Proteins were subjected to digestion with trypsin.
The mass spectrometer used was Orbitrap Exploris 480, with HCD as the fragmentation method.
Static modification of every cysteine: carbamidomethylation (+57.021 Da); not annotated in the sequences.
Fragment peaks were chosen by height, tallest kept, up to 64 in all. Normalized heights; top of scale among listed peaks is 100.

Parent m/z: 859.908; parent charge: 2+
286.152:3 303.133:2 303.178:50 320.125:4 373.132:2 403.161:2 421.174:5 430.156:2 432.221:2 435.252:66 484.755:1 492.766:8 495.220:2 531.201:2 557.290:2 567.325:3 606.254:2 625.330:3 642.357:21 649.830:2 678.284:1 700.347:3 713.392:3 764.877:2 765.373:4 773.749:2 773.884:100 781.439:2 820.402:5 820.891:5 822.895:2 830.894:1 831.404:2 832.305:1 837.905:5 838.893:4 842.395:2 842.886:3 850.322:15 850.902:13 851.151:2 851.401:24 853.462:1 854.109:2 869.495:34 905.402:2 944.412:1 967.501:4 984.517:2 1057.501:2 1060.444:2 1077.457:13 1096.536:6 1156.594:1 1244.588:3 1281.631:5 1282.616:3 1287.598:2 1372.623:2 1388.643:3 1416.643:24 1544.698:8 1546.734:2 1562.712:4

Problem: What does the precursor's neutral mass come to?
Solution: 1717.801 Da [(m/z − 1.00728) × 2].

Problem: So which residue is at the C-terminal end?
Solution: It is arginine (R).

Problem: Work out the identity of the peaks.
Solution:
- 303.178: y2 +QR
- 432.221: y3 +E
- 642.357: y5 +PL
- 869.495: y7 +AR
- 435.252: y7^2
- 984.517: y8 +D
- 492.766: y8^2
- 557.290: y9^2 +E
- 649.830: y11^2 +GQ
- 700.347: y12^2 +T
- 773.884: y13^2 +F
- 831.404: y14^2 +D
- 320.125: b3 +GDF
- 421.174: b4 +T
- 606.254: b6 +GQ
- 850.322: b8 +ED
- 1077.457: b10 +AR
- 1287.598: b12 +PL
- 1416.643: b13 +E
- 1544.698: b14 +Q
- 286.152: y2-17
- 625.330: y5-17
- 781.439: y6-17
- 967.501: y8-17
- 1096.536: y9-17
- 1281.631: y11-17
- 764.877: y13-18^2
- 765.373: y13-17^2
- 403.161: b4-18
- 832.305: b8-18
- 1060.444: b10-17
- 1388.643: a13
- 850.902: precursor-18^2
- 851.401: precursor-17^2
- 430.156: int GQED

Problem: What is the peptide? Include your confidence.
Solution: GDFTGQEDARPLEQR
Confidence in the match: confident, 99%

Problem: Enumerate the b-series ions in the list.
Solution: b3, b4, b6, b8, b10, b12, b13 and b14.

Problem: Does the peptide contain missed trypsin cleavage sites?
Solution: None were missed.